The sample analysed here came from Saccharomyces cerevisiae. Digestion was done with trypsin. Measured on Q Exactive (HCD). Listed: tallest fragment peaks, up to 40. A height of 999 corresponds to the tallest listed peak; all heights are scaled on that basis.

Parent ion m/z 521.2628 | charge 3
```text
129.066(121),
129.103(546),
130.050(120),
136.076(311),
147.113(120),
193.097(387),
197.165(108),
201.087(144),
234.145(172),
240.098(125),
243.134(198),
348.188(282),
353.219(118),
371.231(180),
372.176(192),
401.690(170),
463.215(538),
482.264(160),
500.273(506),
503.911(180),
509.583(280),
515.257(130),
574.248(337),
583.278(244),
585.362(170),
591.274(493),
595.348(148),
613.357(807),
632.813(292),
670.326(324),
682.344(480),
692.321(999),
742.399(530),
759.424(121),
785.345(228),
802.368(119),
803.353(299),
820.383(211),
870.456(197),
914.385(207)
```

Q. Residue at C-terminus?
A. That is lysine (K).

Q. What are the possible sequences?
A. KLEELEQTQDNSK [99%]

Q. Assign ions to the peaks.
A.
147.113 → y1+
234.145 → y2+
348.188 → y3+
463.215 → y4+
591.274 → y5+
692.321 → y6+
820.383 → y7+
371.231 → b3+
500.273 → b4+
613.357 → b5+
742.399 → b6+
870.456 → b7+
129.103 → y1-H2O+
574.248 → y5-NH3+
802.368 → y7-H2O+
803.353 → y7-NH3+
401.690 → y7-H2O++
353.219 → b3-H2O+
482.264 → b4-H2O+
595.348 → b5-H2O+
585.362 → a5+
515.257 → precursor-H2O+++
243.134 → int LE
372.176 → int LEE

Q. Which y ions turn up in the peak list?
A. y1, y2, y3, y4, y5, y6 and y7.